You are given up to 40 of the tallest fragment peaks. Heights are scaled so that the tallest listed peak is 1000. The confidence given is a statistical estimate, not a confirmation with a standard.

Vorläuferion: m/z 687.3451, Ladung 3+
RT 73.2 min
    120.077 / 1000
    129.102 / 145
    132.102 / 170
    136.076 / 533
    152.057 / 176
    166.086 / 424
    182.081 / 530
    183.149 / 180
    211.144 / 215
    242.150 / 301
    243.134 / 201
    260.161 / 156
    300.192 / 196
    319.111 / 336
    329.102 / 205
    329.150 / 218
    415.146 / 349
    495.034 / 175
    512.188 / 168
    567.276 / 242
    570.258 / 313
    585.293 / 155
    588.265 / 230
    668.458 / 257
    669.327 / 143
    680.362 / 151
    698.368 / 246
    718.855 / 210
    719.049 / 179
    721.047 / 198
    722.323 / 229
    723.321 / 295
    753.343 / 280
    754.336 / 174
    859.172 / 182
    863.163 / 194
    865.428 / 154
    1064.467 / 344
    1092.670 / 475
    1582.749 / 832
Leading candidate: SPDDPAGLLDLRQGM(ox)FAQL [0.90]
Molecular formula: C89H142N24O30S
Mass error: +4.4 ppm
Matched intensity: 21%
Species: Homo sapiens
Measured neutral mass: 2059.013 Da
Order taken from the database: S1-D4, P5-L8, L9-M15, F16-A17
What each peak is:
132.102 y1
242.150 y2-H2O
243.134 y2-NH3
260.161 y2
415.146 b4
753.343 b8
1582.749 b15

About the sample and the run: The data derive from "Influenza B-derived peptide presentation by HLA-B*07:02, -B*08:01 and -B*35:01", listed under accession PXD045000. The sample was obtained from Homo sapiens. Recorded for this sample: strain: C1R.B*35:01; material: B-lymphoblastoid cells; genotype: transfected with HLA-B*35:01; treatment: uninfected; extract: HLA class I peptides immunopurified with W6/32 antibody; fraction: pool 8. Sample preparation did not include digestion with a protease. Instrument of acquisition: Q Exactive.